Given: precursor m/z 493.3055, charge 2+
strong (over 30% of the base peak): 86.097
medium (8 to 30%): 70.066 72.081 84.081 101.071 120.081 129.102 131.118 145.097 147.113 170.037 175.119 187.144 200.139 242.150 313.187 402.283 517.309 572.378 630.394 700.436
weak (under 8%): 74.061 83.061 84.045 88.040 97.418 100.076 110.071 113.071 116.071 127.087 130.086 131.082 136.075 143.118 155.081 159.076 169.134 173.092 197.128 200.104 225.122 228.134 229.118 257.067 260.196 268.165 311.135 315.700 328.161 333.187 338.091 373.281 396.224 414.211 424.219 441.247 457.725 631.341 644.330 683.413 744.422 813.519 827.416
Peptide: ATLQAQILK (prob. 99%)
Modified residues: none; Calculated mass: 984.5968 Da; Precursor error: -0.3 ppm; Share of listed intensity explained: 49%; Order taken from the database: A1-T2, A5-Q6
Peak assignments:
86.097	imm. L/I
129.102	y1-H2O
84.081	imm. K-NH3
145.097	a2
147.113	y1
572.378	y5
101.071	imm. Q
700.436	y6
313.187	internal-LQA
260.196	y2
74.061	imm. T
683.413	y6-NH3
130.086	y1-NH3
173.092	b2
84.045	imm. Q-NH3
328.161	internal-QAQ
373.281	y3
813.519	y7
441.247	internal-LQAQ
268.165	b3-H2O
396.224	b4-H2O
155.081	b2-H2O

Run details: Protein cleavage by trypsin. The instrument in this experiment was Q Exactive; ions were fragmented by HCD.